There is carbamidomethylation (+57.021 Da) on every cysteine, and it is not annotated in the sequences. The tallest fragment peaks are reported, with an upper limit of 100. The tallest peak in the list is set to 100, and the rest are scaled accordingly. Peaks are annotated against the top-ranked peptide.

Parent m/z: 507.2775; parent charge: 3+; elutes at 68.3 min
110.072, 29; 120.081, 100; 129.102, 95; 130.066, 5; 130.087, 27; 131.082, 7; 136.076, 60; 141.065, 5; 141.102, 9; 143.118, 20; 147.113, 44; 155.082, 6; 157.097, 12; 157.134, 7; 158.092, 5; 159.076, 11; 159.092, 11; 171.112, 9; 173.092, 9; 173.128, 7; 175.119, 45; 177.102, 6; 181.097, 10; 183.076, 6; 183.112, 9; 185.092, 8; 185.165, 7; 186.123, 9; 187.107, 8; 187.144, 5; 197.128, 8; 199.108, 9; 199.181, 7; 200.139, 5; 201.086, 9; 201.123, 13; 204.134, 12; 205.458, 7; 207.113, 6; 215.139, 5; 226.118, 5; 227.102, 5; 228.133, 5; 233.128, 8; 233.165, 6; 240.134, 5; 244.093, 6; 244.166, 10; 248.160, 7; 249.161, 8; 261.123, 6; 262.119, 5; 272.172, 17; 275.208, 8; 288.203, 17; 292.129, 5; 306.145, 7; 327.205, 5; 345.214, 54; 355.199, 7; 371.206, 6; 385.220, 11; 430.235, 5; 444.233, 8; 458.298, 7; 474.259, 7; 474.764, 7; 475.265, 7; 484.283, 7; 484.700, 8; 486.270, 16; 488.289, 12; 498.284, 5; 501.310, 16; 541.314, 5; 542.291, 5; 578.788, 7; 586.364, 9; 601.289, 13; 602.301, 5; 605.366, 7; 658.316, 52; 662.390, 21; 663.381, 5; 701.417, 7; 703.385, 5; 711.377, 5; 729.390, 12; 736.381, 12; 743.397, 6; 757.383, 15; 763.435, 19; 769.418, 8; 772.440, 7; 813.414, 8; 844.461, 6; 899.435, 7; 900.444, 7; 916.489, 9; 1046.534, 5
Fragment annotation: 120.081 [immonium F], 129.102 [y1-18], 130.087 [y1-17], 147.113 [y1], 186.123 [b3^2], 248.160 [y2], 306.145 [int. TGF], 327.205 [y3-18], 345.214 [y3], 385.220 [int. RLD], 458.298 [y4], 486.270 [b4], 601.289 [b5], 605.366 [y5], 658.316 [b6], 662.390 [y6], 729.390 [a7], 757.383 [b7], 763.435 [y7]
Peptide: TRLDN(+0.98)GVTGFIPTK
Confidence in the match: 0.99
Formula: C67H110N18O22
Precursor error: +4.2 ppm
Bond coverage: 11 of 13
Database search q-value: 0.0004
Source protein: Transcription elongation factor SPT6 (SUPT6H, Q7KZ85)
Position in protein: 1230-1243
Species: Homo sapiens
Measured neutral mass: 1518.811 Da
Stretches of unproven order: T1-L3

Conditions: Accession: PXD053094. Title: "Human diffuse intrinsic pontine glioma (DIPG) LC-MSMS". Taxon: Homo sapiens. Conditions of this sample: material: anti-Flag immunoprecipitate from whole-cell lysate; extract: Flag affinity pull-down, SDS-PAGE gel bands. The enzyme used for digestion was trypsin. How were the spectra acquired? On Q Exactive HF, using HCD.